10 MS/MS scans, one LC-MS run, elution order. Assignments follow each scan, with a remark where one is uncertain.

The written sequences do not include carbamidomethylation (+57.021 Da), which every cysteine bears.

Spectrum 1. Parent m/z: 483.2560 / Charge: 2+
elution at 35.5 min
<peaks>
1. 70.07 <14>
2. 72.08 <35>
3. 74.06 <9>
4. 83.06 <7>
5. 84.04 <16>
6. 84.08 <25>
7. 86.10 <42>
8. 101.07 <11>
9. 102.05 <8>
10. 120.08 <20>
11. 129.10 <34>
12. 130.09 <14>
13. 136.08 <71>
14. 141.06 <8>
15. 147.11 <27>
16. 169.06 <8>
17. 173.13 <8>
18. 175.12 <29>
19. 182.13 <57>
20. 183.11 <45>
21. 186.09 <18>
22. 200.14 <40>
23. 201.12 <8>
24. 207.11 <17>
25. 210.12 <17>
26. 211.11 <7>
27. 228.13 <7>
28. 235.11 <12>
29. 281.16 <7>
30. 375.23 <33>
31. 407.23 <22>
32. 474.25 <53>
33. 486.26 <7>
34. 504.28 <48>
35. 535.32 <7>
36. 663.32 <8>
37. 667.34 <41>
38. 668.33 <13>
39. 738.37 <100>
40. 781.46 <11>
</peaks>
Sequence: QVAYETVR
Confidence: 90%
Ions assigned:
Imm-V	72.08
Imm-T	74.06
Imm-E-H2O	84.04
a(1)	101.07
Imm-E	102.05
Imm-Y	136.08
int TV-CO	173.13
y(1)	175.12
int TV-H2O	183.11
a(2)	200.14
int TV	201.12
int AY-CO	207.11
b(2)-H2O	210.12
b(2)-NH3	211.11
b(2)	228.13
int AY	235.11
b(3)-H2O	281.16
y(3)	375.23
parent-H2O++	474.25
y(4)-H2O	486.26
y(4)	504.28
y(5)	667.34
y(6)	738.37

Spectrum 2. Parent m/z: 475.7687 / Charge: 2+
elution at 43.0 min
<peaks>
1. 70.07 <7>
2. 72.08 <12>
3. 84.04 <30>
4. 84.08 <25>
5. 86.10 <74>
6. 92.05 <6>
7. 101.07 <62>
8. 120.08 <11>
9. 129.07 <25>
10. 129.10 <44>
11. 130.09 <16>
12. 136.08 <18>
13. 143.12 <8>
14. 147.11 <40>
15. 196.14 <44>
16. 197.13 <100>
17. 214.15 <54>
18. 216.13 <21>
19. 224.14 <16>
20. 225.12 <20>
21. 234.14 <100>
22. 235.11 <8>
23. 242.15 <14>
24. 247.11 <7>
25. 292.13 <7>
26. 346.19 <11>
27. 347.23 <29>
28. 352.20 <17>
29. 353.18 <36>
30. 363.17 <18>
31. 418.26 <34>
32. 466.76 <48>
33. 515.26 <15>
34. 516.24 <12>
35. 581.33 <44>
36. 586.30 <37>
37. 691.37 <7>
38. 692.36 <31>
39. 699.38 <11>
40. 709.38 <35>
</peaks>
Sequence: QIQYAISK
Confidence: 98%
Ions assigned:
Imm-Q-NH3	84.04
Imm-K-NH3	84.08
Imm-L/I	86.10
a(1)	101.07
y(1)-H2O	129.10
y(1)-NH3	130.09
Imm-Y	136.08
y(1)	147.11
a(2)	214.15
y(2)-H2O	216.13
b(2)-H2O	224.14
b(2)-NH3	225.12
y(2)	234.14
int YA	235.11
b(2)	242.15
int QY	292.13
y(6)-H2O++	346.19
y(3)	347.23
b(3)-H2O	352.20
b(3)-NH3	353.18
int QYA	363.17
y(4)	418.26
parent-H2O++	466.76
b(4)-H2O	515.26
b(4)-NH3	516.24
y(5)	581.33
b(5)-H2O	586.30
y(6)-H2O	691.37
y(6)-NH3	692.36
b(6)-H2O	699.38
y(6)	709.38

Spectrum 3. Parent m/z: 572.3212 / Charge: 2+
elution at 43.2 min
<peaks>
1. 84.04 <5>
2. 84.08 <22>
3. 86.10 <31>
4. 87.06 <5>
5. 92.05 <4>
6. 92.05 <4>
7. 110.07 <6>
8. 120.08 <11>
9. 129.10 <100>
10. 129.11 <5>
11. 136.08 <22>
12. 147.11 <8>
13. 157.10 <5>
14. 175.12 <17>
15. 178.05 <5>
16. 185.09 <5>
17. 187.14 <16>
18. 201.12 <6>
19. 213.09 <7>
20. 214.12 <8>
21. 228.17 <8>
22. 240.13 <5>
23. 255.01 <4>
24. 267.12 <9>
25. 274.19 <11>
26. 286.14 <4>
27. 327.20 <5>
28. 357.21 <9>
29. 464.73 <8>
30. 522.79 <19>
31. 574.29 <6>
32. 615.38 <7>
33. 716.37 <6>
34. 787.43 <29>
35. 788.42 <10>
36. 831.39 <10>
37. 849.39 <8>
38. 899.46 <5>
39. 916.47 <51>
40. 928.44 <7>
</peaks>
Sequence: VKEGDVIEVR
Confidence: 90%
Ions assigned:
Imm-E-H2O	84.04
Imm-K-NH3	84.08
Imm-L/I	86.10
Imm-R	129.11
y(1)	175.12
b(2)	228.17
y(2)	274.19
b(3)	357.21
y(9)++	522.79
y(5)	615.38
y(7)	787.43
y(8)	916.47

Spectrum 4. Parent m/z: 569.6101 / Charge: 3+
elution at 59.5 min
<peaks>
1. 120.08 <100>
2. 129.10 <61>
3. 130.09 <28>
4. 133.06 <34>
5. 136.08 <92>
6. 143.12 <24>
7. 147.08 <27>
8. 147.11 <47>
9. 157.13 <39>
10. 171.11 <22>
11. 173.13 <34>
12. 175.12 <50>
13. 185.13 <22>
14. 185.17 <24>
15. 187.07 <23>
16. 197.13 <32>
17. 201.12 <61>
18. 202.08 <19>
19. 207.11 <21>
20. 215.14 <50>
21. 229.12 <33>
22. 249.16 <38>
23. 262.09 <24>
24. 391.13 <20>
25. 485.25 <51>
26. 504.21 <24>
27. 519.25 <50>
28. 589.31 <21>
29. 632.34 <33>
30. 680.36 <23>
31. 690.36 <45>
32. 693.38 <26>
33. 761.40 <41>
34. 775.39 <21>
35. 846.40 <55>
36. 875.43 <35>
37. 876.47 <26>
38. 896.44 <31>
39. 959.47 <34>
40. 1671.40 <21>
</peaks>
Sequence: unidentified

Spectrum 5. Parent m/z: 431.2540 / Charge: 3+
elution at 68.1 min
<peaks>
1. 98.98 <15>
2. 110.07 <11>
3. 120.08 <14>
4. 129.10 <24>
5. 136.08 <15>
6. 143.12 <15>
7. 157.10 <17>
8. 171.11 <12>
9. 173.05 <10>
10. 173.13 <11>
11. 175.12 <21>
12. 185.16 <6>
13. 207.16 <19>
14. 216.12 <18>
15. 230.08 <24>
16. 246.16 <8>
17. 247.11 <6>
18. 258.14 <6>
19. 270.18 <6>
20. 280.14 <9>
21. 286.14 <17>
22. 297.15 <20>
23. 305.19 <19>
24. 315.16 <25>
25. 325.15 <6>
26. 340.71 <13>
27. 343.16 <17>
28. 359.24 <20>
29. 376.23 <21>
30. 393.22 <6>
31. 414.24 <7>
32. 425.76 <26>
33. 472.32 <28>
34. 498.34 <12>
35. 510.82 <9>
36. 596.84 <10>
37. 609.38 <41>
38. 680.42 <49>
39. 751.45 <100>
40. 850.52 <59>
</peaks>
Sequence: VGDGLVAAHIIAR
Confidence: 90%
Ions assigned:
Imm-H	110.07
a(2)	129.10
int GL-CO	143.12
b(2)	157.10
int GL	171.11
int GD	173.05
y(1)	175.12
int GDG	230.08
y(2)	246.16
int GLV	270.18
int AAH	280.14
int DGL	286.14
y(5)++	305.19
y(6)++	340.71
int GDGL	343.16
y(3)	359.24
y(7)++	376.23
int AAHI	393.22
y(8)++	425.76
y(4)	472.32
y(10)++	510.82
y(12)++	596.84
y(5)	609.38
y(6)	680.42
y(7)	751.45
y(8)	850.52

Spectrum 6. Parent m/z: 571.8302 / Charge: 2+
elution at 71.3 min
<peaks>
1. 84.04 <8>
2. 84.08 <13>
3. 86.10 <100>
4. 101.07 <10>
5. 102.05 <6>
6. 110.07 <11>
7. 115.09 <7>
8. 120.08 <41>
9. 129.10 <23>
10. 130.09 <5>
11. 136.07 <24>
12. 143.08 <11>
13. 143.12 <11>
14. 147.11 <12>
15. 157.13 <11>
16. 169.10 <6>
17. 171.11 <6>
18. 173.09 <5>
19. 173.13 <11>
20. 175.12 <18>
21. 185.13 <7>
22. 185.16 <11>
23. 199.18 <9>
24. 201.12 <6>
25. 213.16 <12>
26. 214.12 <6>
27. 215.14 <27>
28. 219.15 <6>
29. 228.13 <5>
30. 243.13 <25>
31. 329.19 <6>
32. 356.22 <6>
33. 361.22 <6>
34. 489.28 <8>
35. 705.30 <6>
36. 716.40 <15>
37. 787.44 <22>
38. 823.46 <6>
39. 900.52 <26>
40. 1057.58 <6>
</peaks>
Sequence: LELANLQSVR
Confidence: 90%
Ions assigned:
Imm-E-H2O	84.04
Imm-L/I	86.10
Imm-Q	101.07
Imm-E	102.05
int LA-CO	157.13
y(1)	175.12
int LA	185.13
a(2)	215.14
int NL	228.13
b(2)	243.13
b(3)	356.22
y(3)	361.22
y(4)	489.28
y(6)	716.40
y(7)	787.44
y(8)	900.52

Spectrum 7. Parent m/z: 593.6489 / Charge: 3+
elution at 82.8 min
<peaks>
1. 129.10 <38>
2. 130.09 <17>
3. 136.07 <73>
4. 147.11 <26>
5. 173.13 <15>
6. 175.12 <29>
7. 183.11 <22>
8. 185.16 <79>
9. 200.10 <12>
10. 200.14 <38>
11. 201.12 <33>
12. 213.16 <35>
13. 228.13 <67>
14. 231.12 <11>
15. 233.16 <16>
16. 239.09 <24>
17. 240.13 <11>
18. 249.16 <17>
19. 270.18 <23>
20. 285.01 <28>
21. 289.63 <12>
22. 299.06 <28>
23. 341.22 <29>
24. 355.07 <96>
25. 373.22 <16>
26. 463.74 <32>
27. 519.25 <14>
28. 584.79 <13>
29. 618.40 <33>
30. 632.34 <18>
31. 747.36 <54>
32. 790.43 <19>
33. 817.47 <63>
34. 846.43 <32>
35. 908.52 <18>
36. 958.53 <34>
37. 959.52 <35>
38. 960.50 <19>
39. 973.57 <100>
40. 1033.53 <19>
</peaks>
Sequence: unidentified

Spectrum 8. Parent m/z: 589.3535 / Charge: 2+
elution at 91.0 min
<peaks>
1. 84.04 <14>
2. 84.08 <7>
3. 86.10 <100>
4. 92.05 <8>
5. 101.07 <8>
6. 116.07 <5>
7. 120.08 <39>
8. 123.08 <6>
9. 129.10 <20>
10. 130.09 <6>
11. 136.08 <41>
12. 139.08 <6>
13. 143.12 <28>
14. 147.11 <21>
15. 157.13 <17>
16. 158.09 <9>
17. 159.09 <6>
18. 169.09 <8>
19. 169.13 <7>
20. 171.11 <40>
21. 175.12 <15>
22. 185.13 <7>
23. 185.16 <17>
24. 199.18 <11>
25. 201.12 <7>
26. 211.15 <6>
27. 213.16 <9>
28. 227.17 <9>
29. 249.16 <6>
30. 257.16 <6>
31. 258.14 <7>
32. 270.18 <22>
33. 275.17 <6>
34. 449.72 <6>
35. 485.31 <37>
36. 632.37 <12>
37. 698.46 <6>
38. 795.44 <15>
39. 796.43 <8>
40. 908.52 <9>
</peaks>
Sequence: AVVLYFPIQK
Confidence: 95%
Ions assigned:
Imm-Q-NH3	84.04
Imm-K-NH3	84.08
Imm-L/I	86.10
Imm-Q	101.07
Imm-F	120.08
y(1)-H2O	129.10
y(1)-NH3	130.09
Imm-Y	136.08
a(2)	143.12
y(1)	147.11
b(2)	171.11
int VL-CO	185.16
int PI	211.15
int VL	213.16
y(2)-H2O	257.16
y(2)-NH3	258.14
b(3)	270.18
y(2)	275.17
y(4)	485.31
y(5)	632.37
y(6)	795.44
y(7)	908.52

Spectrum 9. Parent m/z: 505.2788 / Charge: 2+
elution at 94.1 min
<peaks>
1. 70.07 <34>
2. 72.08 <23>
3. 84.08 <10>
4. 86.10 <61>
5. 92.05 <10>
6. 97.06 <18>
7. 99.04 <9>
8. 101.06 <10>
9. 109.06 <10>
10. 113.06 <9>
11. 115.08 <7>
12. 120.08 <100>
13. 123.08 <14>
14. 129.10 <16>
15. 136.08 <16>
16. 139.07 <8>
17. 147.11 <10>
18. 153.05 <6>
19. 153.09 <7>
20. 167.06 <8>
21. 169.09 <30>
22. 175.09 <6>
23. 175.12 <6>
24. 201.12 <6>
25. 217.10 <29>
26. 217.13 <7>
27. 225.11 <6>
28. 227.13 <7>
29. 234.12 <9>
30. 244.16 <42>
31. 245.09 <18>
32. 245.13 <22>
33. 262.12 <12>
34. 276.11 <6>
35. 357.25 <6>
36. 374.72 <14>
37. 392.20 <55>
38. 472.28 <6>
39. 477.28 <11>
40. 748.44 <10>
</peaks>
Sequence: FNPFFIPK
Confidence: 50%
Ions assigned:
Imm-P	70.07
Imm-K-NH3	84.08
Imm-L/I	86.10
Imm-F	120.08
y(1)-H2O	129.10
y(1)	147.11
int PF-CO	217.13
a(2)	234.12
y(2)	244.16
b(2)-NH3	245.09
int PF	245.13
b(2)	262.12
y(3)	357.25
y(6)++	374.72
int PFF	392.20
y(6)	748.44

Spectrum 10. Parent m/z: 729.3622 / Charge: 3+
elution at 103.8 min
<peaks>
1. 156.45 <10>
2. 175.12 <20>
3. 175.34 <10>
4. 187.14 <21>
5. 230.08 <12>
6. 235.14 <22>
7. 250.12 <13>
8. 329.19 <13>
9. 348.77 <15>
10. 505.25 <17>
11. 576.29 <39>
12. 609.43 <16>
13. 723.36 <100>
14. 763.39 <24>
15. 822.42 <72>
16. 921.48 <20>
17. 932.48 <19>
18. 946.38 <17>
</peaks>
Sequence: VYGLSNVQAGEM[+15.9949]VVFACGLR
Confidence: 90%
Ions assigned:
y(1)	175.12
a(2)	235.14
y(4)	505.25
y(5)	576.29
y(6)	723.36
y(7)	822.42
y(8)	921.48
b(9)	932.48

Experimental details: Metaproteomics of free-living bacterioplankton (0.2–3 µm) during a North Sea spring phytoplankton bloom, sampled at 7 am and 9 pm on three consecutive days to resolve semi-diurnal changes, plus single morning samples six days before and four days after to capture longer-term changes. Each filter was analysed in replicate by gel fractionation LC-MS/MS. The sample: organism: bacterioplankton community (unclassified bacteria); material: seawater, 0.2-3 µm filter fraction (free-living bacteria); setting: coastal North Sea, 1 m depth, spring phytoplankton bloom; time: sampling day 7; time of day: 9 pm (late); fraction: gel slice 19. Digested with trypsin. The instrument in this experiment was Q Exactive; ions were fragmented by HCD.